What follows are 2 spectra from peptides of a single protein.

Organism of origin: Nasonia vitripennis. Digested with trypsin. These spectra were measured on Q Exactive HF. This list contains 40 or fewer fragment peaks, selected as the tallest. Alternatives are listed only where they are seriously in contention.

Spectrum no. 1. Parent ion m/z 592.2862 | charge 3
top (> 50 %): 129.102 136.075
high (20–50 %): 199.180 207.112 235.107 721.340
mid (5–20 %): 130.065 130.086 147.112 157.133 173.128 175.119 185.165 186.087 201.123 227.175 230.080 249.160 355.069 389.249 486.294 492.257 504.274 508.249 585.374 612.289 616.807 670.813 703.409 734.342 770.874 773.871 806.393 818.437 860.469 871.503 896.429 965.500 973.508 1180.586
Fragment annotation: Imm-Y at 136.075; int VT-CO at 173.128; y(1) at 175.119; int VT at 201.123; a(2) at 207.112; b(2) at 235.107; y(3) at 389.249; y(4) at 504.274; y(11)^2 at 670.813; y(6) at 703.409; y(12)^2 at 721.340; y(13)^2 at 770.874; y(14)^2 at 806.393; y(7) at 818.437; y(8) at 965.500; y(10) at 1180.586
Peptide call: YAVTC(cam)SQFDAKDLTR
Reliability: 0.99

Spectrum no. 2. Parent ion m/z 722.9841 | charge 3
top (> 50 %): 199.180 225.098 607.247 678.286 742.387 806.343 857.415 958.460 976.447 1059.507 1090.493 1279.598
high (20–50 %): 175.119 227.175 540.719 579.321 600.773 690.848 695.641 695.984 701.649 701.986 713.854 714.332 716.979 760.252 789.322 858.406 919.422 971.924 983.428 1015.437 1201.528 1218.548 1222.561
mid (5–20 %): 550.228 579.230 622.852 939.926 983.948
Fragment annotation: y(1) at 175.119; b(2) at 225.098; y(4) at 579.321; p-CH4SO^3 at 701.649; p-CH4SO^3 13C at 701.986; p-H2O^3 at 716.979; y(5) at 742.387; b(7) at 760.252; y(6) at 857.415; y(16)-CH4SO^2 at 939.926; y(7) at 958.460; y(16)^2 at 971.924; y(17)^2 at 1015.437; y(8) at 1059.507; y(9) at 1222.561; y(10) at 1279.598
Peptide call: HSGM(ox)SEDKGYTTDYYLQR
Reliability: 0.99
Probable second peptide in the scan: LLQNGIQAGGC(cam)GEK (2+, m/z 722.86): b(2) at 227.175; y(5) at 550.228; y(6) at 607.247; y(7) at 678.286; y(8) at 806.343; y(9) at 919.422; y(10) at 976.447; y(11) at 1090.493; y(12) at 1218.548

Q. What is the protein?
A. Uncharacterized protein (A0A7M7QMN3).

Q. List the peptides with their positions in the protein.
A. YAVTCSQFDAKDLTR (290-304), HSGMSEDKGYTTDYYLQR (344-361).

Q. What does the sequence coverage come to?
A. The coverage comes to 33 of 424 residues, or 8%.